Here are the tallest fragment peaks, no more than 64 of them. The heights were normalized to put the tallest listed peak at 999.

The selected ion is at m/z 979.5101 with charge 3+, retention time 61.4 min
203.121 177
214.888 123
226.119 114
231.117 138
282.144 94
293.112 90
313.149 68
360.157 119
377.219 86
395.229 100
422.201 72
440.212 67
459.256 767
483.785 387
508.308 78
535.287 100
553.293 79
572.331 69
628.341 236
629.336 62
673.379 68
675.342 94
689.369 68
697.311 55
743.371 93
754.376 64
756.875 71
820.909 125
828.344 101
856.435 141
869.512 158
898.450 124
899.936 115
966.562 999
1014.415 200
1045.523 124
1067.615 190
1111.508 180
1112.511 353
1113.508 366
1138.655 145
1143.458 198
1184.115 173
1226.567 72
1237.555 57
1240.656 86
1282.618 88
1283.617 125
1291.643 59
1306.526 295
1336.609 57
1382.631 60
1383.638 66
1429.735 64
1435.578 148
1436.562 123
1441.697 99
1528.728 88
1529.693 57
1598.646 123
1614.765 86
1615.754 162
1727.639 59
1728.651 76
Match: SAPTTLYLVHTDHAYQATPPVTIPGSAK (90%)
Precursor error: +0.2 ppm; Explained intensity: 37%; Observed mass: 2935.508 Da
Peak labels:
m/z 459.256: y(5)
m/z 572.331: y(6)
m/z 673.379: y(7)
m/z 869.512: y(9)
m/z 966.562: y(10)
m/z 483.785: y(10)(2+)
m/z 1067.615: y(11)
m/z 1138.655: y(12)
m/z 1045.523: y(20)(2+)
m/z 754.376: b(14)(2+)
m/z 899.936: b(16)(2+)
m/z 440.212: b(5)-H2O
m/z 553.293: b(6)-H2O
m/z 313.149: int. PGSA
m/z 395.229: int. TPPV

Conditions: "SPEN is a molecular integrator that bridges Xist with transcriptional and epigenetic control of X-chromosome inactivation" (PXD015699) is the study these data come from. The analysed material came from Mus musculus. The sample: material: nuclear extract; extract: GFP-trap immunoprecipitate. The peptides result from digestion with trypsin. Acquisition: HCD on Q Exactive HF-X.